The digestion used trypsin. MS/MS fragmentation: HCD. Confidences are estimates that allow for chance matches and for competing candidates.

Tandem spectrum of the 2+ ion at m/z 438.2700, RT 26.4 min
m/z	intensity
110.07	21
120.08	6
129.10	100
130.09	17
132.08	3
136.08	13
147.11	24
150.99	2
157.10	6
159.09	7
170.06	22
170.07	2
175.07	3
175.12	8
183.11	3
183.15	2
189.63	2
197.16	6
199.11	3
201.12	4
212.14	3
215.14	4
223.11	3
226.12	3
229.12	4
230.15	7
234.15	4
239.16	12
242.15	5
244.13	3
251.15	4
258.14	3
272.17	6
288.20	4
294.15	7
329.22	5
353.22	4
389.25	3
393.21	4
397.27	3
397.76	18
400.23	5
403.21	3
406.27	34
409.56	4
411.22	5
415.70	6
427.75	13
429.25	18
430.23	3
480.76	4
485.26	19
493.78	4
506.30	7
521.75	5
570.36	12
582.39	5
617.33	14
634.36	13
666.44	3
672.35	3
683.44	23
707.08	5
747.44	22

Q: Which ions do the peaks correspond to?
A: 129.10: y1-H2O, 406.27: prec-CH4SO^2, 147.11: y1, 683.44: y6-CH4SO, 747.44: y6, 130.09: y1-NH3, 617.33: y5-NH3, 634.36: y5, 570.36: y5-CH4SO, 230.15: y2-CH4SO, 506.30: y4, 294.15: y2, 582.39: b5, 329.22: y3-CH4SO, 393.21: y3, 353.22: b3-NH3

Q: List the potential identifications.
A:
1. KIQLVM(ox)K (firm, 99%)

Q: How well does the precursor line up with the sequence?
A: Theory gives m/z 438.2728; the error is then -6.3 ppm.

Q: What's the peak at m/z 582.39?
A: The signal at m/z 582.39 is annotated b5: the first 5 residues (KIQLV), charge 1+.